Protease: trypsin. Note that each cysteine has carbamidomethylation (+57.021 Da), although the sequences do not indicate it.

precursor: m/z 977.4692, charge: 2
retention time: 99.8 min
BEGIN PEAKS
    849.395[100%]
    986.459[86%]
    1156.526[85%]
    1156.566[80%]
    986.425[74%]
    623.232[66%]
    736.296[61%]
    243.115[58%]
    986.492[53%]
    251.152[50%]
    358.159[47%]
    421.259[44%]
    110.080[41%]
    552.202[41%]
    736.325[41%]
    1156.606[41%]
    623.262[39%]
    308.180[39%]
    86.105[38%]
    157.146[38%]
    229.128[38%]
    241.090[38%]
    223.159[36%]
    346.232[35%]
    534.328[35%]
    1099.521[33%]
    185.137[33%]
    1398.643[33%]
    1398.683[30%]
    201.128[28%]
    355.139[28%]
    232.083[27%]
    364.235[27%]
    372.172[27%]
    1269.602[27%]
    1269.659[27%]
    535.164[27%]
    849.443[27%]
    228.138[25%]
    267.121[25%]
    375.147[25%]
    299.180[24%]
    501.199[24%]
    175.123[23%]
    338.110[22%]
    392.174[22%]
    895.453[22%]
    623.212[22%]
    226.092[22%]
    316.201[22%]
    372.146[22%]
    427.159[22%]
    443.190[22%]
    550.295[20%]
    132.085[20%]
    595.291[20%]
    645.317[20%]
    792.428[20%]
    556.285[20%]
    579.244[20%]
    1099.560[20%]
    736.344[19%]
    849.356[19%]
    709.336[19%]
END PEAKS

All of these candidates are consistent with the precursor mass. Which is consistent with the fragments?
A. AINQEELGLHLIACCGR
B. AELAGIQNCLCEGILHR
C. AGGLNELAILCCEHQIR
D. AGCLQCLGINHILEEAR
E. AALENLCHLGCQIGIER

Choice A (AINQEELGLHLIACCGR). The number of matched b and y ions is 14 for A, 1 for B, 2 for C, 1 for D and 1 for E.

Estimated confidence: 99%
Identified fragments: 175.12 is y1; 299.18 is b3; 364.24 is int LHL; 372.17 is int EEL; 375.15 is y3-NH3; 392.17 is y3; 421.26 is int LGLH; 501.20 is int NQEE; 535.16 is y4-NH3; 550.30 is y9 2+; 552.20 is y4; 556.29 is b5; 623.23 is y5; 736.33 is y6; 849.40 is y7; 986.46 is y8; 1099.56 is y9; 1156.57 is y10; 1269.66 is y11; 1398.68 is y12